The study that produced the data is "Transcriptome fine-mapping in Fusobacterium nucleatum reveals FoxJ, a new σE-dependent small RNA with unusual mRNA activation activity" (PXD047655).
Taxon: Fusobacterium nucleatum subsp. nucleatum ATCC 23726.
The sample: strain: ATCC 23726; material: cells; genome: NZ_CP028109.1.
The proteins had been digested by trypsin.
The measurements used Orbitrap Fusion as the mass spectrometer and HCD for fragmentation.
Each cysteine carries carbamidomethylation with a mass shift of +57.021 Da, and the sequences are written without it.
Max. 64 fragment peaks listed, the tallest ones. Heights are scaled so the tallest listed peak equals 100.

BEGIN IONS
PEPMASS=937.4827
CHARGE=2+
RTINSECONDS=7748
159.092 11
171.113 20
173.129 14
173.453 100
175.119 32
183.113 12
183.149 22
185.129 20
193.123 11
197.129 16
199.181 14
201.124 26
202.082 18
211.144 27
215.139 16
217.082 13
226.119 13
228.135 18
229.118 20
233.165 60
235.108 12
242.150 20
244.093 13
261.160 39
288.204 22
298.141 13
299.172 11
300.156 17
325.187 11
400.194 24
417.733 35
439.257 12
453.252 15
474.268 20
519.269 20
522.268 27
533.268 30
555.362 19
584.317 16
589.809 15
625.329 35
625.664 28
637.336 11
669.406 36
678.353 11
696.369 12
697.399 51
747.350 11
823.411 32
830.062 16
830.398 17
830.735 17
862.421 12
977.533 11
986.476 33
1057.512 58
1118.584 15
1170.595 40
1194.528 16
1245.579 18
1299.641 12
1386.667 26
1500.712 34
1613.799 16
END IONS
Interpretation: IFLNSEIAYWYGELR, probability 99%
Formula: C90H128N20O24; Monoisotopic mass: 1872.9410 Da; Mass error: +5.2 ppm; Explained intensity: 32%; Backbone bonds with an ion: 12 of 14; Protein match: Tetratricopeptide repeat protein (HMPREF0397_1350, D5RDR5); Location: 472-486; Taxon: Fusobacterium nucleatum
Peak identities:
ion	m/z
immonium W	159.092
y1	175.119
a2	233.165
b2	261.160
y2	288.204
int(GEL)	300.156
y4	474.268
y5	637.336
y6	823.411
y7	986.476
y8	1057.512
y9	1170.595
y10	1299.641
y11	1386.667
y12	1500.712
y13	1613.799